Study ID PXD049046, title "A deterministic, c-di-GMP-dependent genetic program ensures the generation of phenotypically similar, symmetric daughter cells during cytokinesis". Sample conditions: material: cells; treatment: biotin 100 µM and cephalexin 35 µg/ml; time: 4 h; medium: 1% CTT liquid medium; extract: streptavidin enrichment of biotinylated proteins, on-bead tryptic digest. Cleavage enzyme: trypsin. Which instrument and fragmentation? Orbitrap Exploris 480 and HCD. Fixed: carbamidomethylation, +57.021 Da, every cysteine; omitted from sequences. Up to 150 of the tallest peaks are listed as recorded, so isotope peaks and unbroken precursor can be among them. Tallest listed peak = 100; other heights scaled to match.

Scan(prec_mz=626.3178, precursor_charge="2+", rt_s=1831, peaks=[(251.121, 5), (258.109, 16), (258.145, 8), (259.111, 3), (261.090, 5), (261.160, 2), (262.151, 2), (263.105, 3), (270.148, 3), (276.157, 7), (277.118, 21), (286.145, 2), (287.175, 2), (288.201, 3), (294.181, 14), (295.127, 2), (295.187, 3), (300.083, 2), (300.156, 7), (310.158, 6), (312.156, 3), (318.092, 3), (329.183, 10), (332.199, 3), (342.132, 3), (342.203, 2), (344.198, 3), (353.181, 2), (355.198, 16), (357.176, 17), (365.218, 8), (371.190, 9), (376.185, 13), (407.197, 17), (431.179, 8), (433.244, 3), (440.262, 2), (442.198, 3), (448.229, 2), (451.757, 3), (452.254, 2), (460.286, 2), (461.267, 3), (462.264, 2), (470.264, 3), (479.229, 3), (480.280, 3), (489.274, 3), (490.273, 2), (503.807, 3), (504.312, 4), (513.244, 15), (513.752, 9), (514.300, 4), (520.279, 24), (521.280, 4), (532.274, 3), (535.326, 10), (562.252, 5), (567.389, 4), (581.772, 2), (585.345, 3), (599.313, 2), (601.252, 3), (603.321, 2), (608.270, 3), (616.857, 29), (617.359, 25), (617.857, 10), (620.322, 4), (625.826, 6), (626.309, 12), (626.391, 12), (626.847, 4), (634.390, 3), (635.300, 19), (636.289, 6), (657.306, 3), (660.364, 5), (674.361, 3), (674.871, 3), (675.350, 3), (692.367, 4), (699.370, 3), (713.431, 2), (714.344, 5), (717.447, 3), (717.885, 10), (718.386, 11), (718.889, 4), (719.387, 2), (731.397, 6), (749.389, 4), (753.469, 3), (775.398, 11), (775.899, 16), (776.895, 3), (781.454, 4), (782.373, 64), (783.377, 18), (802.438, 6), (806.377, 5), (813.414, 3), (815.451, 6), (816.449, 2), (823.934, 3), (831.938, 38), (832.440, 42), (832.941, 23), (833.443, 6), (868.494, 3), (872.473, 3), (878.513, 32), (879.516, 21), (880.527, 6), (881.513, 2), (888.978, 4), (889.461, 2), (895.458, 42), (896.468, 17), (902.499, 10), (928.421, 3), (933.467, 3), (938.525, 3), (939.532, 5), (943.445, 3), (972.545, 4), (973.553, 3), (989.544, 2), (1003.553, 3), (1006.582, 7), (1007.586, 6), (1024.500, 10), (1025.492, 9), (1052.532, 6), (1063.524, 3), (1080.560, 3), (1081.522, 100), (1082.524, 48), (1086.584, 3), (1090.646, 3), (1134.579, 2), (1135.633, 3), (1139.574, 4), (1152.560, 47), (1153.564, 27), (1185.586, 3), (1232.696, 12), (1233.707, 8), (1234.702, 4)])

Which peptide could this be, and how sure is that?
VAGEIFDLMEK (99%)

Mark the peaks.
276.157 y2 | 407.197 y3 | 520.279 y4 | 635.300 y5 | 782.373 y6 | 895.458 y7 | 448.229 y7++ | 1024.500 y8 | 1081.522 y9 | 1152.560 y10 | 357.176 b4 | 470.264 b5 | 258.145 y2-H2O | 599.313 b6-H2O | 714.344 b7-H2O | 329.183 a4 | 258.109 internal AGE | 300.156 internal GEI | 371.190 internal AGEI | 376.185 internal IFD | 259.111 internal AGE 13C | 521.280 y4 13C | 783.377 y6 13C | 896.468 y7 13C | 1082.524 y9 13C | 1153.564 y10 13C
Likely interfering peptide: VILDSDPEKPFVGLAFK, charge 3, m/z 625.68; its peaks: 294.181 y2 | 365.218 y3 | 535.326 y5 | 634.390 y6 | 878.513 y8 | 1232.696 y11